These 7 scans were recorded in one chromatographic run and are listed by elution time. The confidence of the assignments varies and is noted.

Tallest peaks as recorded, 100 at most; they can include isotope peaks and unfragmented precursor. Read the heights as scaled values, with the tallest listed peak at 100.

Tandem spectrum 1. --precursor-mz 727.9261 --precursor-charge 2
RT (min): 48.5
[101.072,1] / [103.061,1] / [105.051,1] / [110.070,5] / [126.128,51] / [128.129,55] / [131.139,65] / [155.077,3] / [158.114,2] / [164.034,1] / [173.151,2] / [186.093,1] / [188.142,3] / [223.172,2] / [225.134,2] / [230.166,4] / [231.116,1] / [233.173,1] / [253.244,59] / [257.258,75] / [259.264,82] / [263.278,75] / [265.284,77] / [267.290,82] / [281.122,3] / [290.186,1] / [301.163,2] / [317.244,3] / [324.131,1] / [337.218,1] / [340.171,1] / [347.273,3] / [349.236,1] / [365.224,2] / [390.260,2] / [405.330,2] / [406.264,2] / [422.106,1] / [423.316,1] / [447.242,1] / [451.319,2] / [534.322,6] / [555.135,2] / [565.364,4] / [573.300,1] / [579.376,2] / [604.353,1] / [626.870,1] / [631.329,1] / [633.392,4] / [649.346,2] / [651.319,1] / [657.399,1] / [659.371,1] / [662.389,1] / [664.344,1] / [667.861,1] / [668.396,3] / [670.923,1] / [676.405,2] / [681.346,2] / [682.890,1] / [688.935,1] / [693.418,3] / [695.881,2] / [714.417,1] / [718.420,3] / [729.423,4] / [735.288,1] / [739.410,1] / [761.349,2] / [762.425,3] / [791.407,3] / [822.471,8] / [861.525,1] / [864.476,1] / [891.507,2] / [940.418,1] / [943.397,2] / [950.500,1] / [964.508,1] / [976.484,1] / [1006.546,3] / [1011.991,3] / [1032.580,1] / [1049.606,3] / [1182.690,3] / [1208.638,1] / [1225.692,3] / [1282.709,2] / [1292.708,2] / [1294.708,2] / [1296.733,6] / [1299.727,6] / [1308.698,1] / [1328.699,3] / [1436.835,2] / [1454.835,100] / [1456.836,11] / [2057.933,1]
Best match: [TMTpro]-TQVEQNK[TMTpro]
Match probability: 90%
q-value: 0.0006; Order taken from the database: none
Peak labels: 101.072 imm Q | 126.128 reporter ion | 128.129 reporter ion | 131.139 reporter ion | 406.264 b1 | 451.319 y1 | 534.322 b2 | 565.364 y2 | 633.392 b3 | 676.405 y3-17 | 693.418 y3 | 762.425 b4 | 822.471 y4 | 1032.580 y6-17 | 1049.606 y6

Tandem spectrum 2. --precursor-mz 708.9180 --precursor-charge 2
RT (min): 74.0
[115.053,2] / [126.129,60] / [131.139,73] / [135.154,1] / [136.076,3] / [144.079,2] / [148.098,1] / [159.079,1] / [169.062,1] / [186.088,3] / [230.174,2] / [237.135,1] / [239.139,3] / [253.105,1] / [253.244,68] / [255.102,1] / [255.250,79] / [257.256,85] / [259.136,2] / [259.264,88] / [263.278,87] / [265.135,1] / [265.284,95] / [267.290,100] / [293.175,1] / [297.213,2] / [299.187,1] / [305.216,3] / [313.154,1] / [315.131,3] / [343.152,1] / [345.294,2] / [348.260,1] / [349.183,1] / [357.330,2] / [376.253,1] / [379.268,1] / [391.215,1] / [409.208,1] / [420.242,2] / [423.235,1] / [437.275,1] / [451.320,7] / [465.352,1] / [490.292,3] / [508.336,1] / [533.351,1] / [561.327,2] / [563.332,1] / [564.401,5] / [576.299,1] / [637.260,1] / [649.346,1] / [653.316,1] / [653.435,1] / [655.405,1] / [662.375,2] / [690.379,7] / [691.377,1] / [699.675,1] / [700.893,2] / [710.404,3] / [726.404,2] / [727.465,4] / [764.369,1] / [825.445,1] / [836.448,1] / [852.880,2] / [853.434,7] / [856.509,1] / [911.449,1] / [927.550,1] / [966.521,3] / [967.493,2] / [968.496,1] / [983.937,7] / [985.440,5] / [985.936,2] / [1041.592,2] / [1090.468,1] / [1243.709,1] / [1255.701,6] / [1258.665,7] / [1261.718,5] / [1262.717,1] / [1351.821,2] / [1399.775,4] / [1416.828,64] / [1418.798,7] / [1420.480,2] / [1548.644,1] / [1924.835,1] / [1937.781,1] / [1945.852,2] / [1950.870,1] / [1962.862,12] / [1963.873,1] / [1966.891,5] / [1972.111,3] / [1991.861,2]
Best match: [TMTpro]-ANAEYIK[TMTpro]
Match probability: 90%
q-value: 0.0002; Order taken from the database: none
Peak labels: 126.129 reporter ion | 131.139 reporter ion | 135.154 reporter ion | 136.076 imm Y | 305.216 whole tag | 348.260 a1 | 376.253 b1 | 420.242 y4-17(2+) | 451.320 y1 | 490.292 b2 | 561.327 b3 | 564.401 y2 | 662.375 a4 | 690.379 b4 | 691.377 b4+i | 727.465 y3 | 825.445 a5 | 853.434 b5 | 856.509 y4 | 927.550 y5 | 966.521 b6 | 1041.592 y6 | 1416.828 precursor

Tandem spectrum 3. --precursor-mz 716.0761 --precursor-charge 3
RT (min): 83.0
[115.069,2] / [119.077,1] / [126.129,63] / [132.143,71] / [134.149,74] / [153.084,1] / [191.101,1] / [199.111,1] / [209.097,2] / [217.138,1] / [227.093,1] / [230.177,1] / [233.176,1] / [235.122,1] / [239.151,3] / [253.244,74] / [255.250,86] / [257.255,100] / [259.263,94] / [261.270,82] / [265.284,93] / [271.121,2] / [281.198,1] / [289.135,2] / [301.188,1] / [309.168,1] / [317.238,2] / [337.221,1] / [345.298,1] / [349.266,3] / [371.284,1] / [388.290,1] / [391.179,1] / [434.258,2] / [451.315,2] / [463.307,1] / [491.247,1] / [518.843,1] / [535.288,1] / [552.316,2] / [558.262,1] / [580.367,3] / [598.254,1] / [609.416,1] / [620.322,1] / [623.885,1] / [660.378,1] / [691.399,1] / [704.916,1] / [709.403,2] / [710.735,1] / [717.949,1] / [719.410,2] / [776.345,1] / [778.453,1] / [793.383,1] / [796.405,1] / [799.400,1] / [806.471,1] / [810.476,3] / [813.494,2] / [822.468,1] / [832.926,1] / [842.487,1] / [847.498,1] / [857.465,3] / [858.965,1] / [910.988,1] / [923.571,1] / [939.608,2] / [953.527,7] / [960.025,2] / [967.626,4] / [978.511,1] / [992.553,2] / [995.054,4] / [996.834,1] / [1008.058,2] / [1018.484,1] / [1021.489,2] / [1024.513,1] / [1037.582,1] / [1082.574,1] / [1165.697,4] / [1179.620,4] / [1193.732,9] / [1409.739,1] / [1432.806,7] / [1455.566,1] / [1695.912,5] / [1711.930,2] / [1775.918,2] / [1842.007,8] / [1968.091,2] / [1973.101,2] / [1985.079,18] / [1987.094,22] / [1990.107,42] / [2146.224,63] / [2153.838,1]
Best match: [TMTpro]-ETK[TMTpro]PEPFEEK[TMTpro]
Match probability: 90%
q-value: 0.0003; Order taken from the database: P6-F7
Peak labels: 126.129 reporter ion | 132.143 reporter ion | 134.149 reporter ion | 434.258 b1 | 451.315 y1 | 580.367 y2 | 691.399 y3-18 | 709.403 y3 | 719.410 b7(2+) | 806.471 y8(2+) | 939.608 a3 | 953.527 y5 | 967.626 b3 | 1082.574 y6 | 1179.620 y7 | 1695.912 b9 | 2146.224 precursor

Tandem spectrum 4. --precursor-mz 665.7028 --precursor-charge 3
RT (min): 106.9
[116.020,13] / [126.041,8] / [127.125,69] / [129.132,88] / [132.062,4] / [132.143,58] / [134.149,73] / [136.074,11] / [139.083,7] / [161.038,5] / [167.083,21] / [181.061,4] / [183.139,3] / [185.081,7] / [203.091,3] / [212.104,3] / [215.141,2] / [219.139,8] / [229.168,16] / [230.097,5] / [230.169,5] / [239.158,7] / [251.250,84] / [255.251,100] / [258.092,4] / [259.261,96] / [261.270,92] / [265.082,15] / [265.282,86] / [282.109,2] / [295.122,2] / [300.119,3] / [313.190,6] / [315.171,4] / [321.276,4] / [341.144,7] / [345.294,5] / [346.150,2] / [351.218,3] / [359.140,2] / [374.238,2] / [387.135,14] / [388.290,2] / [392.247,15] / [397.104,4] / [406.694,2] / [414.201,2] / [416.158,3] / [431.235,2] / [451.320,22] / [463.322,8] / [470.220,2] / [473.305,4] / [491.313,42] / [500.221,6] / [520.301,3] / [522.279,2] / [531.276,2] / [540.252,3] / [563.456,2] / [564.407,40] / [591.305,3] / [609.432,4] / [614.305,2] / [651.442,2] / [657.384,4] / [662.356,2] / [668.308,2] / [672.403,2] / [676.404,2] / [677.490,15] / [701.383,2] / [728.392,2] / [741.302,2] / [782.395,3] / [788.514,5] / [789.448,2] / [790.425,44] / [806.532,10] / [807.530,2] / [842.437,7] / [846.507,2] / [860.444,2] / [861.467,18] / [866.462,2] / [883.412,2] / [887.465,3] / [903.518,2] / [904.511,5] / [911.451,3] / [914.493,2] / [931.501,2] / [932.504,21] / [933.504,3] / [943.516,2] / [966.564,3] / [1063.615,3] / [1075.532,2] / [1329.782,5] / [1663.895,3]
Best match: [TMTpro]-SVPSDAAPC[Carbamidomethyl]EILK[TMTpro]
Match probability: 99%
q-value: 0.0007; Order taken from the database: P3-D5
Peak labels: 127.125 reporter ion | 129.132 reporter ion | 132.143 reporter ion | 134.149 reporter ion | 282.109 internal PSD-18 | 300.119 internal PSD | 387.135 internal PC[Carbamidomethyl]E | 392.247 b1 | 451.320 y1 | 463.322 a2 | 473.305 b2-18 | 491.313 b2 | 500.221 internal PC[Carbamidomethyl]EI | 564.407 y2 | 657.384 b4-18 | 677.490 y3 | 788.514 y4-18 | 790.425 b5 | 806.532 y4 | 807.530 y4+i | 861.467 b6 | 904.511 a7 | 914.493 b7-18 | 932.504 b7 | 933.504 b7+i | 966.564 y5 | 1063.615 y6

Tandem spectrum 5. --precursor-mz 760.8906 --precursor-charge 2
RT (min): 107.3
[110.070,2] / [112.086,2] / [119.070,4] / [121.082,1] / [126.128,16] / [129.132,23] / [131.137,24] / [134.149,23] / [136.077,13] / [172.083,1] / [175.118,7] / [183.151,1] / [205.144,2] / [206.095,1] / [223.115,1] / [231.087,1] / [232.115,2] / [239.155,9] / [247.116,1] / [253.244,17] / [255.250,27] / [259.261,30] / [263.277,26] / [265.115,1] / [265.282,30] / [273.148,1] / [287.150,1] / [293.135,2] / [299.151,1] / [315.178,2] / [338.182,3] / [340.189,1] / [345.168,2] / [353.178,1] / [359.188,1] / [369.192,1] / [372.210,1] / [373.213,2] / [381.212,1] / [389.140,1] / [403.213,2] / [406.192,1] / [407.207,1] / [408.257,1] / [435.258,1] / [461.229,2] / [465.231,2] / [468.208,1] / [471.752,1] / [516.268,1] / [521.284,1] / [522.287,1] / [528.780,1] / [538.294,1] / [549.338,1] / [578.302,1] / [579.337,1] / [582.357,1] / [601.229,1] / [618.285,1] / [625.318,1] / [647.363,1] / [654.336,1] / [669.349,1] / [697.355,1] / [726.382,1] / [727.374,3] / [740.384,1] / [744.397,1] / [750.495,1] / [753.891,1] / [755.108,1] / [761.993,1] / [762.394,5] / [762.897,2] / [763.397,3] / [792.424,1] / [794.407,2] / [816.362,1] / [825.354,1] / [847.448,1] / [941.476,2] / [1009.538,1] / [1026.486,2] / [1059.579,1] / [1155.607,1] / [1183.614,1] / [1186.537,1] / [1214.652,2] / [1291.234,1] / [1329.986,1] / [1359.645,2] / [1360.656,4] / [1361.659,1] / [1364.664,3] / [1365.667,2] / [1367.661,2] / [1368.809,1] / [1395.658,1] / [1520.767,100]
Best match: [TMTpro]-MTQEFLEYR
Match probability: 90%
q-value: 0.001; Order taken from the database: M1-E4, L6-E7
Peak labels: 112.086 imm R-17 | 126.128 reporter ion | 129.132 reporter ion | 131.137 reporter ion | 134.149 reporter ion | 136.077 imm Y | 175.118 y1 | 338.182 y2 | 408.257 a1 | 647.363 b3-18 | 727.374 y5 | 794.407 b4 | 941.476 b5 | 1155.607 a7 | 1183.614 b7 | 1520.767 precursor

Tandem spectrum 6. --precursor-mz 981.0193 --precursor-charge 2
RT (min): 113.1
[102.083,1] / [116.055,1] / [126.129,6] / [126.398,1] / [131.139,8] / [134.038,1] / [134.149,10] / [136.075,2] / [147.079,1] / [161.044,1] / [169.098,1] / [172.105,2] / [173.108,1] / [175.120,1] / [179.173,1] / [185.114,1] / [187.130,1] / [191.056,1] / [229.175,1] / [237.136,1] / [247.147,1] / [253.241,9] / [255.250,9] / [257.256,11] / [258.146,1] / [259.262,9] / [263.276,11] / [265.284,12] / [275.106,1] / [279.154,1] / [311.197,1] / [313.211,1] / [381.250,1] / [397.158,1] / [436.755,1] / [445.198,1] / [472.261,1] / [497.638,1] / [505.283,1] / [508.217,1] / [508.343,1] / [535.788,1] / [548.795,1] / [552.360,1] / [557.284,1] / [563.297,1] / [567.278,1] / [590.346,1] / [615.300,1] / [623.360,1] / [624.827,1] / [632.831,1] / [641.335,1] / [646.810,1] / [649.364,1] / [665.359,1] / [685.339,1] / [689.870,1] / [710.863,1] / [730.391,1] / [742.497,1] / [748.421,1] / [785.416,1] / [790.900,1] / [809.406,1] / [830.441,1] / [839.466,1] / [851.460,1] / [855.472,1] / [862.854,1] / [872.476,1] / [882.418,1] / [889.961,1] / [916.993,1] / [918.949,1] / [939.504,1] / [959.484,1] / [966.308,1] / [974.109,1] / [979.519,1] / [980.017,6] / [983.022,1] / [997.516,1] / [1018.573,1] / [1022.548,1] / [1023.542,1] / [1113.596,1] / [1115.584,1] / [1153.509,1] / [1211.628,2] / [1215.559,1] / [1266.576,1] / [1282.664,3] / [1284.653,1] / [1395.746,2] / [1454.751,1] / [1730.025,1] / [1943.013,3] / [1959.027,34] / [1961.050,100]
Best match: [TMTpro]-DLC[Carbamidomethyl]FVGQDVDGK[TMTpro]
Match probability: 60%
Peak labels: 126.129 reporter ion | 131.139 reporter ion | 134.149 reporter ion | 508.343 y2 | 623.360 y3 | 665.359 a3 | 939.504 b5 | 1022.548 y7

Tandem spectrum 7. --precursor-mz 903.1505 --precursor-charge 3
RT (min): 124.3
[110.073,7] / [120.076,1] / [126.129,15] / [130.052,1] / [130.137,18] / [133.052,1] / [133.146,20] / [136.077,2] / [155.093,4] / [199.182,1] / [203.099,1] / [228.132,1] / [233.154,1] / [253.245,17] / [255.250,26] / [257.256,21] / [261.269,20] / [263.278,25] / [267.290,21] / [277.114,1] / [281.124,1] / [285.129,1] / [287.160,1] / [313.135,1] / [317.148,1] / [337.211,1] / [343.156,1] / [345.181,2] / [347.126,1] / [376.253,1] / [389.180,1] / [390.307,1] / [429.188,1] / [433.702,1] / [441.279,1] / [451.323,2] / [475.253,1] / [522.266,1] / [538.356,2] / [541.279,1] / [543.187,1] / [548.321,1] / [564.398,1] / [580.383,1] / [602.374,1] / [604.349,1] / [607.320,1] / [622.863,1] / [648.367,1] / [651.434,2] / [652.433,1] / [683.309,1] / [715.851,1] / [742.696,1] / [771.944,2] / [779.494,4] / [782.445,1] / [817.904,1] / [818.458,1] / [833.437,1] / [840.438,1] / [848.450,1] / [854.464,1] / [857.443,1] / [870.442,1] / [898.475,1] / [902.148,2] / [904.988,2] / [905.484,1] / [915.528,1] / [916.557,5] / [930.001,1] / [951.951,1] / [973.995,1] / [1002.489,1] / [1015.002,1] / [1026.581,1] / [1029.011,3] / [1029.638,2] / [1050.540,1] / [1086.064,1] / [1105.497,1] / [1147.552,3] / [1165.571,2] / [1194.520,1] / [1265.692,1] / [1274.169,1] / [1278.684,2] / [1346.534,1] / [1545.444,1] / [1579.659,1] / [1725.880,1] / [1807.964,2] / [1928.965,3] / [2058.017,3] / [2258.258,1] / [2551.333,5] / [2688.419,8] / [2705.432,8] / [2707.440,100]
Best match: [TMTpro]-AQETNTTDLGEDVIHQLSK[TMTpro]
Match probability: 90%
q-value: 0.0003; Order taken from the database: Q2-N5, L9-V13
Peak labels: 110.073 imm H | 126.129 reporter ion | 130.137 reporter ion | 133.146 reporter ion | 376.253 b1 | 451.323 y1 | 538.356 y2 | 651.434 y3 | 652.433 y3+i | 771.944 y11(2+) | 779.494 y4 | 848.450 b5 | 916.557 y5 | 1029.011 b16(2+) | 1029.638 y6 | 1050.540 b7 | 1147.552 b8-18 | 1165.571 b8 | 1928.965 b15 | 2707.440 precursor

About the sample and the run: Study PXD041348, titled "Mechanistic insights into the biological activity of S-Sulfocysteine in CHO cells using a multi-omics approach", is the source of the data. Sample organism: Cricetulus griseus. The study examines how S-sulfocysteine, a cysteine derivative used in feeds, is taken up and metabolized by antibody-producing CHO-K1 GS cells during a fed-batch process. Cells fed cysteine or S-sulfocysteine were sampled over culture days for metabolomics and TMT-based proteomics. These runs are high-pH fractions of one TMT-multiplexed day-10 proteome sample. Sample details: run type: fraction series; strain: CHO-K1 GS; material: cells; extract: tryptic peptides, high pH reversed-phase fraction; fraction: fraction 2. enzyme=trypsin. Data acquired on timsTOF Pro.